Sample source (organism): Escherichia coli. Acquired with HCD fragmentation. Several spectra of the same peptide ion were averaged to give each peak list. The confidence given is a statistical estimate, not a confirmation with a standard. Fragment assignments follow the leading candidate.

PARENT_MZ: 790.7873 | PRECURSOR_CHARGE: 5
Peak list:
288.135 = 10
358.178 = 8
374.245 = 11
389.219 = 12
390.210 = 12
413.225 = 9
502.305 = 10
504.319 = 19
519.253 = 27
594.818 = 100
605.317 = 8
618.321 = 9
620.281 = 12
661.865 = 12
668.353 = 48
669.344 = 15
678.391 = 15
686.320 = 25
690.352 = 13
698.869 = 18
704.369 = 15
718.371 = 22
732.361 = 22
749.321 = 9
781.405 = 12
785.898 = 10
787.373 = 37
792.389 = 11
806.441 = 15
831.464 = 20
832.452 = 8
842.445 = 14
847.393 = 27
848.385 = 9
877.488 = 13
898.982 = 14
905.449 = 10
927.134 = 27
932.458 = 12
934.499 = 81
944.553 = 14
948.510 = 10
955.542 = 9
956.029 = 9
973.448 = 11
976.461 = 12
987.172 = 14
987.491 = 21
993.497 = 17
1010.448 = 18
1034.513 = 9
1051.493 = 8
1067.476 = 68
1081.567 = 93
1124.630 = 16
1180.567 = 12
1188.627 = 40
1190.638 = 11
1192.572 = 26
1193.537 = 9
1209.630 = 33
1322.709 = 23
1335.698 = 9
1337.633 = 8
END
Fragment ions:
390.210	y3
519.253	y4
618.321	y5
732.361	y6
847.393	y7
848.385	y7 iso1
1010.448	y8
1067.476	y9
1124.630	b9
1180.567	y10
Rank 1: KWWTVGIRPM[Oxidation]YKWTPIM[Oxidation]STVM[Oxidation]EIGYDNVESQR
Confidence: probable
Close rivals: nothing close
PTMs: oxidation on M10, oxidation on M17 and oxidation on M21
Formula: C178H269N45O51S3
Calculated mass: 3948.9001 Da
Explained intensity: 17%
Protein: Maltoporin (lamB, P02943)
Location: 329-360
Residues the ladder does not order: K1-P9, M10-E22, S30-R32